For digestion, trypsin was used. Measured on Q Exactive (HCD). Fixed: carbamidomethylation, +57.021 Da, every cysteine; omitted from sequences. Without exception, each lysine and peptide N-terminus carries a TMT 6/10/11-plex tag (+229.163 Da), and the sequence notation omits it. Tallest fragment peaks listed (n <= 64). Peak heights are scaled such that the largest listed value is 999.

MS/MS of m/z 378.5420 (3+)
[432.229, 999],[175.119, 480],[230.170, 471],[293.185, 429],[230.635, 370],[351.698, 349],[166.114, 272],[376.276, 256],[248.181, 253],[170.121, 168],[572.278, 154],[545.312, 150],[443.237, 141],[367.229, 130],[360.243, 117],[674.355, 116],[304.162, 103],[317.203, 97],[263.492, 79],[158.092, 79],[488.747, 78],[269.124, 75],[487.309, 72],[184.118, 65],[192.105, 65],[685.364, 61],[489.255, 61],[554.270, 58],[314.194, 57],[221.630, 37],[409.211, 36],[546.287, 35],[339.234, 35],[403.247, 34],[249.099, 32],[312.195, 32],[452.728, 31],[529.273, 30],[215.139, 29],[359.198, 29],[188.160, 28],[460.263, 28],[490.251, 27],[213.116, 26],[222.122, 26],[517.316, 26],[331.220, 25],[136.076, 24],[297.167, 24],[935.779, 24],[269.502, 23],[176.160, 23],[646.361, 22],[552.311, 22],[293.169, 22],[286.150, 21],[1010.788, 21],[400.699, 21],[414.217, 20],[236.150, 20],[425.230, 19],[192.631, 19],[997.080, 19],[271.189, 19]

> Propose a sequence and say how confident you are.
1. SDLEERR | 99%

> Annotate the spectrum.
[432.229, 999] b2,[175.119, 480] y1,[230.170, 471] tag ion,[293.185, 429] unknown,[230.635, 370] y3^2,[351.698, 349] y5^2,[166.114, 272] y2^2,[376.276, 256] unknown,[248.181, 253] unknown,[170.121, 168] unknown,[572.278, 154] y4-17,[545.312, 150] b3,[443.237, 141] y3-17,[367.229, 130] unknown,[360.243, 117] unknown,[674.355, 116] b4,[304.162, 103] unknown,[317.203, 97] b1,[263.492, 79] unknown,[158.092, 79] y1-17,[488.747, 78] unknown,[269.124, 75] unknown,[487.309, 72] unknown,[184.118, 65] unknown,[192.105, 65] unknown,[685.364, 61] y5-17,[489.255, 61] unknown,[554.270, 58] unknown,[314.194, 57] y2-17,[221.630, 37] y3-18^2,[409.211, 36] y6^2,[546.287, 35] unknown,[339.234, 35] unknown,[403.247, 34] unknown,[249.099, 32] unknown,[312.195, 32] unknown,[452.728, 31] unknown,[529.273, 30] unknown,[215.139, 29] unknown,[359.198, 29] unknown,[188.160, 28] unknown,[460.263, 28] y3,[490.251, 27] unknown,[213.116, 26] unknown,[222.122, 26] y3-17^2,[517.316, 26] a3,[331.220, 25] y2,[136.076, 24] unknown,[297.167, 24] unknown,[935.779, 24] unknown,[269.502, 23] unknown,[176.160, 23] unknown,[646.361, 22] a4,[552.311, 22] unknown,[293.169, 22] unknown,[286.150, 21] y4-18^2,[1010.788, 21] unknown,[400.699, 21] y6-17^2,[414.217, 20] b2-18,[236.150, 20] unknown,[425.230, 19] unknown,[192.631, 19] unknown,[997.080, 19] unknown,[271.189, 19] unknown

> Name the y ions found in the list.
y1, y2, y3, y5 and y6.

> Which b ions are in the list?
b1, b2, b3 and b4.

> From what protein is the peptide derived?
Ras-related protein Ral-B (RALB, P11234), residues 130 to 136.